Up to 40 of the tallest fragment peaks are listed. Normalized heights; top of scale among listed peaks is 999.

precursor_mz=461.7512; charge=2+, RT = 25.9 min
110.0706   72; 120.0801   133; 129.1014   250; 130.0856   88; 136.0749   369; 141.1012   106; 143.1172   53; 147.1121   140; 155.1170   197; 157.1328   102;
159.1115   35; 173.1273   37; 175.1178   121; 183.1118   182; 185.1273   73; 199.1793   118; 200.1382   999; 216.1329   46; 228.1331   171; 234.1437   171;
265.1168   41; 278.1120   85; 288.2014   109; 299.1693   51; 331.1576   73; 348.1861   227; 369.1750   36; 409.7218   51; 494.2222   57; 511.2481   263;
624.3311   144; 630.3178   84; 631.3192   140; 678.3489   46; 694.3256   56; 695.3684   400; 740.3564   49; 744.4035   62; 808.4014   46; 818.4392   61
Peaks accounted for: 147.1121 -> y(1) +K, 234.1437 -> y(2) +S, 348.1861 -> y(3) +N, 511.2481 -> y(4) +Y, 624.3311 -> y(5) +L, 695.3684 -> y(6) +A, 228.1331 -> b(2) +NI, 299.1693 -> b(3) +A, 129.1014 -> y(1)-H2O, 130.0856 -> y(1)-NH3, 216.1329 -> y(2)-H2O, 331.1576 -> y(3)-NH3, 494.2222 -> y(4)-NH3, 678.3489 -> y(6)-NH3, 200.1382 -> a(2), 157.1328 -> IA-CO internal, 185.1273 -> IA internal, 278.1120 -> YN internal, 136.0749 -> Imm-Y
What it could be:
#1 NIALYNSK, probability 0.99
Modified residues: none; Calculated mass: 921.4920 Da; Mass error: -4.5 ppm; Explained intensity: 68%; Bond coverage: 6 of 7; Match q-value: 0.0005; Observed mass: 921.488 Da; Order not shown by the fragments: N1-I2

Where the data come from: Proteins were proteolysed with trypsin. The spectra come from Orbitrap Exploris 480, and fragmentation was by HCD.